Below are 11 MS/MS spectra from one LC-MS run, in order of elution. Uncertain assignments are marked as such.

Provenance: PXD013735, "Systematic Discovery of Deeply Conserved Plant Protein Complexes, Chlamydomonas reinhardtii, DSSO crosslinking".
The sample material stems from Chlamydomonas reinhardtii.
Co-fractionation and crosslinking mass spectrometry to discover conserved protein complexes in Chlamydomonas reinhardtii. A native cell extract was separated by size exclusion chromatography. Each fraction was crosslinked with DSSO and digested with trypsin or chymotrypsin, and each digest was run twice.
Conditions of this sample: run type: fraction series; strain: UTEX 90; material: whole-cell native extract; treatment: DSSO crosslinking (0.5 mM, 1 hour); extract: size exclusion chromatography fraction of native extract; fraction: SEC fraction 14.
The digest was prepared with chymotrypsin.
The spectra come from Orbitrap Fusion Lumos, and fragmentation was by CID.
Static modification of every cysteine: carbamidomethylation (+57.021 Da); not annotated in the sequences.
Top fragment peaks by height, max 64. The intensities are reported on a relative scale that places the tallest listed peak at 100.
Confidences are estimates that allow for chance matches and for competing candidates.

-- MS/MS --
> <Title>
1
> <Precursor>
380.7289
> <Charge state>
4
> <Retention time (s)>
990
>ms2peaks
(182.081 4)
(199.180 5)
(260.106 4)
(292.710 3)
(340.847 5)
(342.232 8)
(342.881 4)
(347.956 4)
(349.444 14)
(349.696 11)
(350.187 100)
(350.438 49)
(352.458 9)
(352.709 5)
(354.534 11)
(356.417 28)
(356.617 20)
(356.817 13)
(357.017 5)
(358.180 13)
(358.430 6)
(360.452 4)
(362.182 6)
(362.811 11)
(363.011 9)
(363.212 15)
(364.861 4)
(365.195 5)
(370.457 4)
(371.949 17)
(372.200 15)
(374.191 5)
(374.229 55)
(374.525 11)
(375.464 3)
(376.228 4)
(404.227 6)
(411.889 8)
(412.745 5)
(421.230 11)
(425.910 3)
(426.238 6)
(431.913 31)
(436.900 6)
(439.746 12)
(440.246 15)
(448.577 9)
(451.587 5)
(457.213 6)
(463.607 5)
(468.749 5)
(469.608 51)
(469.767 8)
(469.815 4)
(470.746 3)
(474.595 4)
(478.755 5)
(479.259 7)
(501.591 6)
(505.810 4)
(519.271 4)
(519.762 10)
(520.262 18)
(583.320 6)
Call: IIKKTEARYREL
Estimated confidence: 99%
Mods: none; Chemical formula: C68H118N20O19; Observed mass: 1518.886 Da
Marked peaks:
199.180: a2
292.710: b5^2
352.458: y11^4
352.709: y11^4 isotope
376.228: p-18^4
404.227: y6^2
431.913: y10^3
463.607: b11^3
468.749: y7^2
469.608: y11^3
519.271: y8^2
583.320: y9^2

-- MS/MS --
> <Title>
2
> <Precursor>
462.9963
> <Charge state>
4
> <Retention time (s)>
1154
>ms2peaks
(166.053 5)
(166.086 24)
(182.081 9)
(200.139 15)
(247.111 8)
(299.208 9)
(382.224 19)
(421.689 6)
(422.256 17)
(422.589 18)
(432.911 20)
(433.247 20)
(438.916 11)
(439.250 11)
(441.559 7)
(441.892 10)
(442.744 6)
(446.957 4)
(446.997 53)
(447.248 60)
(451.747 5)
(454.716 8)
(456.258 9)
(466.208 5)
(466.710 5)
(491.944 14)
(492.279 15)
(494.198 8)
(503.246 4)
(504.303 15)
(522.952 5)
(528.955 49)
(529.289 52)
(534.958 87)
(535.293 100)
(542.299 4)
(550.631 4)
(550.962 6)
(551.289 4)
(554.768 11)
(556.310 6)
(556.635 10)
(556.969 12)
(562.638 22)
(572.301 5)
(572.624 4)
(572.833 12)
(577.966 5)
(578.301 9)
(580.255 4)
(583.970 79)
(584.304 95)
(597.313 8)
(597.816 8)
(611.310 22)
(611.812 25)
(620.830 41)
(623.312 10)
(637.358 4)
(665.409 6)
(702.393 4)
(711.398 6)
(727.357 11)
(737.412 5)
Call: VM(ox)ESLEHATKRGAKIY
Estimated confidence: 90%
Mods: oxidation on M2; Chemical formula: C80H133N23O25S; Observed mass: 1847.956 Da
Marked peaks:
182.081: y1
247.111: b2
382.224: y10^3
421.689: b7^2
446.997: p-64^4
447.248: p-64^4 isotope
491.944: y13^3
492.279: y13^3 isotope
504.303: y9^2
534.958: y14^3
535.293: y14^3 isotope
556.635: b15^3
556.969: b15^3 isotope
572.833: y10^2
583.970: y15^3
584.304: y15^3 isotope
637.358: y11^2
737.412: y13^2

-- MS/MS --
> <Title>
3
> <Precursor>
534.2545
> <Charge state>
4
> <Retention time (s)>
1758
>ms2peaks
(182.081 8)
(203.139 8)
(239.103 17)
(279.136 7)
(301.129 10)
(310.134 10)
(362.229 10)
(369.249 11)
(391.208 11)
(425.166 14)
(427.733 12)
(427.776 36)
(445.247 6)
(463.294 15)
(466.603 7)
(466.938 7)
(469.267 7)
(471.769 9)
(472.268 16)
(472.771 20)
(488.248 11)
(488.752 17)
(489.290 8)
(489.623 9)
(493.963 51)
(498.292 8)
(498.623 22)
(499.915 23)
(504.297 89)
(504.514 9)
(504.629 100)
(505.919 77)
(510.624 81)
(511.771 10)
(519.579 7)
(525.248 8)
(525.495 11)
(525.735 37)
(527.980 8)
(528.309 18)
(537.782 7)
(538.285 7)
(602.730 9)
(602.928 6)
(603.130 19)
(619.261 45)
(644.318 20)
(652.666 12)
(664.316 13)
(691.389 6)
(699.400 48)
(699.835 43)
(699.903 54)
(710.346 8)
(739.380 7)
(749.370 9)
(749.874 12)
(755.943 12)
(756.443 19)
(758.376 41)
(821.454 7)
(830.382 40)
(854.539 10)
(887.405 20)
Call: CRSGSAPDTQVISDNVKHY
Estimated confidence: 60%
Not ruled out: something unlisted 40%
Observed mass: 2132.989 Da
Marked peaks:
182.081: y1
301.129: b6-18^2
310.134: b6^2
488.248: y8^2
505.919: y13^3
537.782: y9^2
538.285: y9^2 isotope
619.261: b6
749.370: y13-18^2
749.874: y13-18^2 isotope
758.376: y13^2

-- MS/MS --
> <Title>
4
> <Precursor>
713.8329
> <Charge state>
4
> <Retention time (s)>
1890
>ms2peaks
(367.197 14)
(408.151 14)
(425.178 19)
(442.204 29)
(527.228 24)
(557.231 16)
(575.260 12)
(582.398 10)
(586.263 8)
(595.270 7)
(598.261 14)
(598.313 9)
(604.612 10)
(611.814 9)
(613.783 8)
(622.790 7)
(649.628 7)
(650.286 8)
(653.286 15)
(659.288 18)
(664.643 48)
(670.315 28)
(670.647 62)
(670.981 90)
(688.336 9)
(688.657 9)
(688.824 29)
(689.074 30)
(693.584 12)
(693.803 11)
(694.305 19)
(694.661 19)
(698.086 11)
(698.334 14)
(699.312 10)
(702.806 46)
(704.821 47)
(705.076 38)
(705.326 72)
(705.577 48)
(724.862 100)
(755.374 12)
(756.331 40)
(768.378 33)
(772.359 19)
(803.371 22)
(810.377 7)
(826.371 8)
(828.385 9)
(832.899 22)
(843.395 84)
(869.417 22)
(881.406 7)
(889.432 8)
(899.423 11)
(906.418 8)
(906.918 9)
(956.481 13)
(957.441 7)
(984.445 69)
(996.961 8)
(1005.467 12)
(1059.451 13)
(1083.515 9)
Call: SVERDANAPTM(ox)ESPEPVHPSFEAPKN
Estimated confidence: 90%
Mods: oxidation on M11; Chemical formula: C121H186N34O44S; Observed mass: 2851.302 Da
Marked peaks:
604.612: y16^3
611.814: y11^2
650.286: b12-18^2
659.288: b12^2
670.647: y18^3
670.981: y18^3 isotope
688.336: y6-17
693.803: b13-18^2
702.806: b13^2
724.862: y13^2
768.378: y14^2
772.359: b7
826.371: b8-17
832.899: y15^2
843.395: b8
906.418: y16^2
906.918: y16^2 isotope
996.961: y18-17^2
1005.467: y18^2

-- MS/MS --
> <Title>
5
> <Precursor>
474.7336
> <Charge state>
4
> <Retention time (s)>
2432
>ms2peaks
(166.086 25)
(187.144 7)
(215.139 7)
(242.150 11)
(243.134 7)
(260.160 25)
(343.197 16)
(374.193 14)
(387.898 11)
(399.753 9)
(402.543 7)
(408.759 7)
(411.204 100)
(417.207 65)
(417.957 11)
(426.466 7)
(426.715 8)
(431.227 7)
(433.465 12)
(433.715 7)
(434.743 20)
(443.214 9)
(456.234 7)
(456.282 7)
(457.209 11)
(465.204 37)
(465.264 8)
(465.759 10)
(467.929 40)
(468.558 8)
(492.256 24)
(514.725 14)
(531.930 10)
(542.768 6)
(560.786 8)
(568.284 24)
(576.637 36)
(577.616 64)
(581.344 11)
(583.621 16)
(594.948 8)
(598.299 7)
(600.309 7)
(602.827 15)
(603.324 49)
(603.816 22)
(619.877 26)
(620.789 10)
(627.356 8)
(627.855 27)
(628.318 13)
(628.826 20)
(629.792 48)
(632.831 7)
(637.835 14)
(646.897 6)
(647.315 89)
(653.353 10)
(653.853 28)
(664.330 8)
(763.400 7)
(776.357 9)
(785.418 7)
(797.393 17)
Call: IDRFDEHDGPVRGVHF
Estimated confidence: 90%
Mods: none; Chemical formula: C84H122N26O25; Observed mass: 1894.905 Da
Marked peaks:
166.086: y1
374.193: y10^3
417.207: y11^3
434.743: y8^2
457.209: b7^2
492.256: y9^2
514.725: b8^2
531.930: b14^3
560.786: y10^2
577.616: b15^3
594.948: y15^3
647.315: b5
776.357: b6
797.393: b14^2

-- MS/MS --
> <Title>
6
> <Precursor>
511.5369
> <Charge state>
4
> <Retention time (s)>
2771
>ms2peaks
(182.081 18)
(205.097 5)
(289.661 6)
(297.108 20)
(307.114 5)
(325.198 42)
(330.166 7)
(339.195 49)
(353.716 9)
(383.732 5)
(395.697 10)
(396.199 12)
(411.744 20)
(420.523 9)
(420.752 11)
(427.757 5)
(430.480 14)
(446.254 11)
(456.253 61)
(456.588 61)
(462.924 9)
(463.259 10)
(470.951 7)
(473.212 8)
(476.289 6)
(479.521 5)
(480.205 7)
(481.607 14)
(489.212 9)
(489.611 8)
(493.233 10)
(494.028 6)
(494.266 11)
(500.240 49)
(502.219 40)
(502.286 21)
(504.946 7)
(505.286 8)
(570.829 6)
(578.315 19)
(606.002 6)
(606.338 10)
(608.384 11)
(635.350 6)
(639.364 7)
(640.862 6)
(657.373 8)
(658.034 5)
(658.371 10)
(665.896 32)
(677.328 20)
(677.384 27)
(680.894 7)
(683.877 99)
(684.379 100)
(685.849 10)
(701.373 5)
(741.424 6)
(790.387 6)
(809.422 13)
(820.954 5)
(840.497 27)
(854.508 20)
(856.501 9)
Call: AGVGRHVPELRVDGPVKAW
Estimated confidence: 90%
Mods: none; Chemical formula: C92H147N29O24; Observed mass: 2042.118 Da
Marked peaks:
205.097: y1
289.661: b6^2
339.195: b7^2
456.253: y12^3
456.588: y12^3 isotope
462.924: b13^3
463.259: b13^3 isotope
479.521: y17^4
505.286: y9-18^2
570.829: y10^2
578.315: b6
606.002: y16^3
606.338: y16^3 isotope
635.350: y11^2
657.373: y6
658.034: y18^3
658.371: y18^3 isotope
677.384: b7
683.877: y12^2
684.379: y12^2 isotope

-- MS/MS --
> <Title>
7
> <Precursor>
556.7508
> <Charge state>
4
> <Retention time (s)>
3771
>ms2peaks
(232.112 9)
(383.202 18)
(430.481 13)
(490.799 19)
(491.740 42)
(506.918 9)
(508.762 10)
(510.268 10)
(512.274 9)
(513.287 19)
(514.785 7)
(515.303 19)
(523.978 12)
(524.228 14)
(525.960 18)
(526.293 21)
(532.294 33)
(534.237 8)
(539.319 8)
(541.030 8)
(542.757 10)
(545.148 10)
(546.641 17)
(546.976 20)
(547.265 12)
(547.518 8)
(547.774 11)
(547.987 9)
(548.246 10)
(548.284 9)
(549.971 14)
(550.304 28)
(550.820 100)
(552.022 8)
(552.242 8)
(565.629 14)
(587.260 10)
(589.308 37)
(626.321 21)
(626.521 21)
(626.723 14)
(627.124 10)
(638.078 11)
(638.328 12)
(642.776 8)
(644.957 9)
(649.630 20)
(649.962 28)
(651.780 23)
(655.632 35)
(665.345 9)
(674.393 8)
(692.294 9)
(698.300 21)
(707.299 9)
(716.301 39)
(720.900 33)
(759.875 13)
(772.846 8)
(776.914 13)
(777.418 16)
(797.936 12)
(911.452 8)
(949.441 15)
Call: CVEKYLEETGDHRWECL
Estimated confidence: 90%
Mods: only the fixed ones; Chemical formula: C95H142N26O32S2; Observed mass: 2222.974 Da
Marked peaks:
232.112: a2
552.242: p-18^4
587.260: y9^2
642.776: y10-18^2
644.957: b15^3
651.780: y10^2
655.632: y15^3
698.300: b16^3
707.299: y11-18^2
716.301: y11^2
772.846: y12^2

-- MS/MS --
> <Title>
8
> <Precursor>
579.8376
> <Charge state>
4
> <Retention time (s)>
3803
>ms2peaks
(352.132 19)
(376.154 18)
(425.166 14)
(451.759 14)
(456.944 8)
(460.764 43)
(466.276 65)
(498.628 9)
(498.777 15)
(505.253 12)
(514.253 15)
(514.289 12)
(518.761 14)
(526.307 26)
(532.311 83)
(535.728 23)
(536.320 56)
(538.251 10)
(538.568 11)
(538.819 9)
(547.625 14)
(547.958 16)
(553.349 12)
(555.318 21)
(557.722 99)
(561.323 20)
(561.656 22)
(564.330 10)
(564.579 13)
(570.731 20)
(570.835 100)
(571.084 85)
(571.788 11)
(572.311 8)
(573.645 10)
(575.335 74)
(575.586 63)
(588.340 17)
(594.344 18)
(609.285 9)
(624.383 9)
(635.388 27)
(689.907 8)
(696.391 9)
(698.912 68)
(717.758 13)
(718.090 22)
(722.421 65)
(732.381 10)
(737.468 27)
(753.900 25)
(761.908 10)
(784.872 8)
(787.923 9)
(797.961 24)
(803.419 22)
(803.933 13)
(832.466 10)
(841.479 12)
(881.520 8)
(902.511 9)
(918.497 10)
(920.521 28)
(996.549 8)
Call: VTQKKVQDKLIDPTSVTRLF
Estimated confidence: 90%
Mods: none; Chemical formula: C104H178N28O31; Observed mass: 2315.321 Da
Marked peaks:
451.759: y8-18^2
460.764: y8^2
466.276: b12^3
498.628: b13^3
532.311: b14^3
536.320: y4
561.323: b15^3
561.656: b15^3 isotope
575.335: p-18^4
575.586: p-17^4
594.344: b16^3
635.388: y5
689.907: b12-18^2
698.912: b12^2
717.758: b19^3
718.090: b19^3 isotope
722.421: y6
797.961: b14^2
832.466: b15-18^2
841.479: b15^2
902.511: y8-18
920.521: y8

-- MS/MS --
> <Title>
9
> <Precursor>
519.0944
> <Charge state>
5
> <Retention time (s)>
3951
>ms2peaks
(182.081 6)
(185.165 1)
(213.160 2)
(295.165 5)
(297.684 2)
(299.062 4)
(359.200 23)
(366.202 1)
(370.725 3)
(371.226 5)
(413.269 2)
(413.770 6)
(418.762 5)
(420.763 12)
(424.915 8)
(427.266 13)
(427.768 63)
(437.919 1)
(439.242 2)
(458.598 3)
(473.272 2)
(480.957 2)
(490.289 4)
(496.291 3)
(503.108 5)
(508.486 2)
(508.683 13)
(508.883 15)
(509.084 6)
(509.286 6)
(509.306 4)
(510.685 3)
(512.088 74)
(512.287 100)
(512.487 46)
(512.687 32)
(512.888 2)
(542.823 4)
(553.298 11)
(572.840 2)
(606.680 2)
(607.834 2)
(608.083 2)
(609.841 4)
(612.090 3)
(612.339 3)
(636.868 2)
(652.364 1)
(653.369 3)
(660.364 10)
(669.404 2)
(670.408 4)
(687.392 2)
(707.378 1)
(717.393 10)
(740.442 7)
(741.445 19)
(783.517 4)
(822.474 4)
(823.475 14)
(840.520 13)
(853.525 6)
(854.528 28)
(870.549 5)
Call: KIVKDFTAQIQTLDIPGEVKKGY
Estimated confidence: 90%
Mods: none; Chemical formula: C119H195N29O35; Observed mass: 2590.436 Da
Marked peaks:
182.081: y1
297.684: y5^2
424.915: b11^3
439.242: y8^2
458.598: b12^3
496.291: b13^3
553.298: y10^2
572.840: b10^2
609.841: y11^2
636.868: b11^2
660.364: y12^2
687.392: b12^2

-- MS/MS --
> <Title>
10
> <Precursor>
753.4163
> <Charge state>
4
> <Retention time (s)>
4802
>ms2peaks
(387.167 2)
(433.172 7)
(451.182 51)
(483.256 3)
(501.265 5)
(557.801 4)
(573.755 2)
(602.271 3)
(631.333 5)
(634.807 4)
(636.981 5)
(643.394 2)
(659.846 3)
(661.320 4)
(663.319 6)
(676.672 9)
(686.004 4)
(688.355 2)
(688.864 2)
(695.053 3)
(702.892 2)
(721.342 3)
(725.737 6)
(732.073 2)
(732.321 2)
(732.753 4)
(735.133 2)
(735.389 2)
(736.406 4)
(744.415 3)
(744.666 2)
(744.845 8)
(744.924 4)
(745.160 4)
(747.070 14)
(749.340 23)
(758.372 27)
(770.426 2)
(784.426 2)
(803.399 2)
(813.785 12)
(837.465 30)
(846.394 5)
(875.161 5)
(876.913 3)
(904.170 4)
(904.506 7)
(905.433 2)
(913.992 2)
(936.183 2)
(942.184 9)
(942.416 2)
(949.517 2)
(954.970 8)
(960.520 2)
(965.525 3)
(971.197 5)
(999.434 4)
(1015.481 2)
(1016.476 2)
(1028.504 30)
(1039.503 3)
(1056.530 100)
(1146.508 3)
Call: VSNSIAGSVIGKAGANIEQLQRSSGARVQL
Estimated confidence: 90%
Mods: none; Chemical formula: C126H220N42O43; Observed mass: 3009.636 Da
Marked peaks:
483.256: b5-18
501.265: b5
643.394: y6
695.053: y20^3
732.073: b22^3
732.753: y21^3
736.406: y13^2
770.426: b17^2
784.426: y14-17^2
813.785: y24^3
837.465: y25^3
875.161: y26^3
904.170: y27^3
904.506: y27^3 isotope
913.992: y17^2
942.184: y28^3
949.517: y18^2
960.520: b29^3
971.197: y29^3

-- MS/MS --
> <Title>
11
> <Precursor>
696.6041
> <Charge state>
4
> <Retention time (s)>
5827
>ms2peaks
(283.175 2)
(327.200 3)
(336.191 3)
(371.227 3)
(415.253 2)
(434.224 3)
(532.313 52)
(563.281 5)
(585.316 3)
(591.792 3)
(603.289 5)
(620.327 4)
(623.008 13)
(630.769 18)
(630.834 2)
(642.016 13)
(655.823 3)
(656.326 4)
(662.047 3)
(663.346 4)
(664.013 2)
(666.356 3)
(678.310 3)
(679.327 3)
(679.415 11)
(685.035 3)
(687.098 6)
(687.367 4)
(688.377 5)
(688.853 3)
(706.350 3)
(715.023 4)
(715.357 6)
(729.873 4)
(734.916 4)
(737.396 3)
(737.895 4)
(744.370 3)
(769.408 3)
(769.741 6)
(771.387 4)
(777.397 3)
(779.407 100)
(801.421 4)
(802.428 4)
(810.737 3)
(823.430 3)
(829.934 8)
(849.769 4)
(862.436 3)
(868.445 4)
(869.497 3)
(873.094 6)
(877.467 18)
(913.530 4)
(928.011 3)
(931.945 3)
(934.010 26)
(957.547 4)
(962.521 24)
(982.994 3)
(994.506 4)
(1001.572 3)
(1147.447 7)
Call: SLDPRDLAADAGGAAAAVRDAIARPEAY
Estimated confidence: 90%
Mods: none; Chemical formula: C118H191N37O41; Observed mass: 2782.387 Da
Marked peaks:
563.281: b11^2
591.792: b12^2
630.834: y11^2
655.823: b14^2
656.326: b14^2 isotope
666.356: y12^2
706.350: y6
737.396: y14^2
737.895: y14^2 isotope
779.407: b7-18
801.421: y16^2
823.430: y25^3
829.934: y17^2
868.445: b8
982.994: b21^2